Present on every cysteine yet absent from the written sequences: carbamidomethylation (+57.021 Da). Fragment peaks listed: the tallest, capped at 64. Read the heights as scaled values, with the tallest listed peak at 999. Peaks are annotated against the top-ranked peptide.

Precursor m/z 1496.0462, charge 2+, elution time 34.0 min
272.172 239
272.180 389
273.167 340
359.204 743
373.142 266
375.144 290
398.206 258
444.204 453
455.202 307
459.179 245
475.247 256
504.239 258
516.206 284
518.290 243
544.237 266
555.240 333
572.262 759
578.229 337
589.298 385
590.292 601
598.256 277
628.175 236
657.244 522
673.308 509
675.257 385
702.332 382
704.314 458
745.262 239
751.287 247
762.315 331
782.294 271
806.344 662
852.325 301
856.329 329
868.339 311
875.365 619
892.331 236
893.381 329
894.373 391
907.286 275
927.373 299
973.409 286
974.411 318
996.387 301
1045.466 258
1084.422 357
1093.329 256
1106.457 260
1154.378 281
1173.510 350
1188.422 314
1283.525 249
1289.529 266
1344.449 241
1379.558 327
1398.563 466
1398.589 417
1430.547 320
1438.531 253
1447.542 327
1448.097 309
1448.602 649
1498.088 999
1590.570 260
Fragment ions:
| m/z | ion |
|---|---|
| 272.172 | y2 +PR |
| 359.204 | y3 +S |
| 589.298 | y5 +ET |
| 704.314 | y6 +D |
| 1188.422 | y10 |
| 806.344 | b8 |
| 893.381 | b9 +S |
| 398.206 | b4-H2O |
| 572.262 | b6-H2O |
| 673.308 | b7-H2O |
| 875.365 | b9-H2O |
| 1283.525 | b13-H2O |
Peptide call: SISQSSTDSYSSAAS[Phospho]YTDS[Phospho]SDDETSPR
Conf.: outside chance, 20%
Other possibilities: SISQSSTDSYSSAAS[Phospho]YTDSS[Phospho]DDETSPR [outside chance, 10%]; SISQSSTDSYSSAASYT[Phospho]DS[Phospho]SDDETSPR [outside chance, 10%]; SISQSSTDSYSSAASYT[Phospho]DSS[Phospho]DDETSPR [outside chance, 5%]
The site of the modification is ambiguous.
Observed mass: 2990.078 Da

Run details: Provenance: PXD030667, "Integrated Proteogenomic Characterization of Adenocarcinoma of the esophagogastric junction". The analysed material came from Homo sapiens. enzyme=trypsin. The instrument used was autoflex.